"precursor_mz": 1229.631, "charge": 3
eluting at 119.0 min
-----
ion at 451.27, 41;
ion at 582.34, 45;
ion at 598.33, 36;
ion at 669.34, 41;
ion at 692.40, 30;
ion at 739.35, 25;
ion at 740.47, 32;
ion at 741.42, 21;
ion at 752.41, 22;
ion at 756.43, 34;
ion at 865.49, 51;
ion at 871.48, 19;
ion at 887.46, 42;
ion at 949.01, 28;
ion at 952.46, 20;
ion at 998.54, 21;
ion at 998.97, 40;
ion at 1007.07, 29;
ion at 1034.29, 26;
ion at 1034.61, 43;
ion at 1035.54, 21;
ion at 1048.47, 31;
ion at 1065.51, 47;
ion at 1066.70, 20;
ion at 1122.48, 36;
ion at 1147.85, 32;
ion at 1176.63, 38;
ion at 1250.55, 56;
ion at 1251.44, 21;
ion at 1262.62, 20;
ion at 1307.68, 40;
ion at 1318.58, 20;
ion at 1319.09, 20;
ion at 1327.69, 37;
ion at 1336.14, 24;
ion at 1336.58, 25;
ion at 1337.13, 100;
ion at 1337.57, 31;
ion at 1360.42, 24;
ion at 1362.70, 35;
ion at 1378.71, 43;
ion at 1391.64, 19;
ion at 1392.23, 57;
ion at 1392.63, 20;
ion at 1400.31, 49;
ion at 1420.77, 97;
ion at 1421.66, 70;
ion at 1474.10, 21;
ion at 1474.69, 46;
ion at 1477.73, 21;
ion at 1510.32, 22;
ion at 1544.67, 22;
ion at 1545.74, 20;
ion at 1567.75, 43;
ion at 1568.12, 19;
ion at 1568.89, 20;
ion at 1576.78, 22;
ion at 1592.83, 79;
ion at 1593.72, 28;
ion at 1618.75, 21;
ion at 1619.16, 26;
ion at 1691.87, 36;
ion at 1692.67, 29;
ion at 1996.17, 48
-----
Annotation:
y1+ 451.27
y2+ 598.33
y3+ 669.34
y4+ 756.43
y5+ 887.46
y6+ 1034.61
y8+ 1250.55
y9+ 1378.71
y10+ 1477.73
y11+ 1592.83
y12+ 1691.87
b4+ 752.41
b5+ 865.49
b7+ 1065.51
b8+ 1122.48
b10+ 1307.68
b11+ 1420.77
b12+ 1567.75
b15++ 949.01
b16+ 1996.17
b16++ 998.97
b22++ 1327.69
b27++ 1619.16
b23-H2O++ 1391.64
y4-NH3+ or y10++ 739.35
b6+ or y14++ 952.46
b17++ or b7-NH3+ 1048.47
y6+ isotope 1035.54
b7+ isotope 1066.70
y8+ isotope 1251.44
b11+ isotope 1421.66
y11+ isotope 1593.72
Call: [TMTpro]-DGFQLSLGNALFTDLVVDVQDTFMSAM[Oxidation]K[TMTpro]
Confidence: 0.65
Alternative assignments: [TMTpro]-DGFQLSLGNALFTDLVVDVQDTFM[Oxidation]SAMK[TMTpro] 0.30
Neutral mass: 3685.871 Da

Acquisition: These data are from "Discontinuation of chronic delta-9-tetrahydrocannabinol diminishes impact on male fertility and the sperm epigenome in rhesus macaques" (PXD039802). organism=Macaca mulatta. Experimental condition: run type: fraction series; material: seminal fluid; mixed conditions: pre-THC, moderate THC, heavy THC and post-discontinuation samples plus pooled reference. The digesting enzyme was trypsin. Spectrometer: Orbitrap Fusion. Fragments were measured at unit resolution, so match them within 0.5 m/z.